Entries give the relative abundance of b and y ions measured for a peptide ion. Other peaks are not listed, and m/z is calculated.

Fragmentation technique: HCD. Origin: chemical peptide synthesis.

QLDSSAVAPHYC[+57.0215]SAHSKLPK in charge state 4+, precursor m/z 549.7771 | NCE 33
147.113/24.2% "y1",
242.150/14.1% "b2",
244.166/71.4% "y2",
355.221/11.5% "y6^2",
357.250/10.8% "y3",
443.224/16.7% "y11^3",
475.575/54.0% "y12^3",
499.254/20.7% "y13^3",
514.271/3.5% "y9^2",
532.277/14.2% "y14^3",
555.956/14.3% "y15^3",
572.377/13.8% "y5",
584.966/11.8% "y16^3",
585.283/13.2% "b11^2",
595.803/20.9% "y10^2",
602.278/4.7% "b6",
613.977/6.2% "y17^3",
652.320/4.8% "y18^3",
664.332/44.8% "y11^2",
701.346/5.7% "b7",
709.436/7.0% "y6",
712.859/100.0% "y12^2",
748.377/47.3% "y13^2",
797.912/27.2% "y14^2",
833.430/14.1% "y15^2",
876.946/11.0% "y16^2",
1027.535/4.6% "y9",
1190.599/7.6% "y10"

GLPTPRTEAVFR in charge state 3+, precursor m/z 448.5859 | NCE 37
171.113/38.3% "b2",
175.119/25.0% "y1",
268.166/0.6% "b3",
311.171/1.3% "y5^2",
322.187/5.2% "y2",
361.695/0.8% "y6^2",
421.256/2.8% "y3",
426.732/0.6% "b8^2",
439.746/2.5% "y7^2",
462.251/2.0% "b9^2",
466.266/2.1% "b5",
488.272/100.0% "y8^2",
492.293/11.1% "y4",
538.796/29.6% "y9^2",
587.322/40.0% "y10^2",
621.336/5.3% "y5",
722.383/14.7% "y6",
852.457/3.4% "b8",
878.484/0.5% "y7"

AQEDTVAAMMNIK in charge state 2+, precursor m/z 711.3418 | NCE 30
147.113/9.8% "y1",
200.103/91.7% "b2",
260.197/8.6% "y2",
329.146/17.7% "b3",
374.240/19.8% "y3",
444.173/9.0% "b4",
505.280/24.8% "y4",
545.220/8.3% "b5",
636.321/30.5% "y5",
644.289/4.3% "b6",
675.823/1.3% "y12^2",
707.358/46.9% "y6",
715.326/1.4% "b7",
778.395/100.0% "y7",
786.363/1.2% "b8",
877.463/37.5% "y8",
978.511/30.9% "y9",
1093.538/37.8% "y10",
1222.581/70.0% "y11"

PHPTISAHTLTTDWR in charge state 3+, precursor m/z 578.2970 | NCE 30
175.119/7.1% "y1",
235.119/100.0% "b2",
361.198/64.8% "y2",
421.219/3.5% "b8^2",
471.743/1.6% "b9^2",
476.225/0.8% "y3",
515.259/4.8% "y8^2",
550.778/1.0% "y9^2",
577.273/3.4% "y4",
578.809/38.0% "b11^2",
594.294/3.6% "y10^2",
650.836/4.3% "y11^2",
678.321/10.0% "y5",
686.846/1.6% "b13^2",
701.360/4.5% "y12^2",
704.373/2.7% "b7",
749.886/70.3% "y13^2",
791.405/11.4% "y6",
892.452/15.5% "y7",
1029.511/10.5% "y8",
1100.548/3.5% "y9",
1187.580/5.3% "y10"

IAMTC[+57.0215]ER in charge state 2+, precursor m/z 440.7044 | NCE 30
175.119/10.6% "y1",
185.128/30.5% "b2",
283.124/0.5% "y4^2",
304.162/2.2% "y2",
316.169/1.2% "b3",
348.644/2.9% "y5^2",
464.192/12.5% "y3",
565.240/41.0% "y4",
696.280/100.0% "y5",
767.317/85.6% "y6"

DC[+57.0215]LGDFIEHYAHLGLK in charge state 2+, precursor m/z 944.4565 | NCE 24
147.113/8.2% "y1",
260.197/8.1% "y2",
276.065/60.5% "b2",
317.218/52.4% "y3",
389.149/16.8% "b3",
430.302/39.1% "y4",
446.170/9.2% "b4",
561.197/23.4% "b5",
567.361/30.3% "y5",
590.827/4.8% "y10^2",
638.398/31.2% "y6",
664.362/28.0% "y11^2",
708.266/25.4% "b6",
721.875/17.0% "y12^2",
729.809/14.8% "b12^2",
750.386/48.0% "y13^2",
786.351/19.0% "b13^2",
801.462/36.1% "y7",
806.928/45.0% "y14^2",
814.862/49.2% "b14^2",
821.350/20.5% "b7",
871.404/63.2% "b15^2",
886.943/100.0% "y15^2",
938.521/64.4% "y8",
950.392/19.2% "b8",
1067.563/65.4% "y9",
1087.451/22.2% "b9",
1180.647/40.5% "y10",
1250.515/17.7% "b10",
1321.552/22.5% "b11",
1327.716/22.5% "y11",
1442.743/10.8% "y12",
1458.611/23.6% "b12",
1499.764/38.8% "y13",
1571.695/24.9% "b13",
1612.848/5.8% "y14",
1628.716/5.7% "b14"

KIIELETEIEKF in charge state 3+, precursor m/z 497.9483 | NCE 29
166.086/40.3% "y1",
242.186/5.9% "b2",
242.660/2.5% "b4^2",
268.658/16.9% "y4^2",
294.181/59.3% "y2",
299.202/2.4% "b5^2",
333.179/3.4% "y5^2",
355.270/21.4% "b3",
363.723/4.0% "b6^2",
383.703/34.7% "y6^2",
414.247/9.3% "b7^2",
423.224/55.1% "y3",
484.313/59.1% "b4",
536.308/100.0% "y4",
597.397/91.0% "b5",
663.879/4.6% "b11^2",
665.350/51.0% "y5",
726.440/60.5% "b6",
766.398/71.1% "y6",
827.487/17.5% "b7",
895.441/7.6% "y7",
956.530/20.2% "b8",
1198.656/5.1% "b10"

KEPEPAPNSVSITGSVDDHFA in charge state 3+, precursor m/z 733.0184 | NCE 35
237.123/15.1% "y2",
258.145/25.0% "b2",
355.198/11.9% "b3",
374.182/42.8% "y3",
375.195/8.1% "b7^2",
475.733/38.0% "b9^2",
484.240/30.0% "b4",
489.209/20.5% "y4",
525.267/21.0% "b10^2",
568.783/16.1% "b11^2",
604.236/31.7% "y5",
652.330/100.0% "b6",
675.849/10.1% "b13^2",
703.305/14.7% "y6",
790.337/23.1% "y7",
847.358/54.1% "y8",
863.426/22.6% "b8",
948.406/74.3% "y9",
950.458/33.7% "b9",
1049.526/14.3% "b10",
1061.490/13.9% "y10",
1136.558/21.6% "b11",
1148.522/35.4% "y11"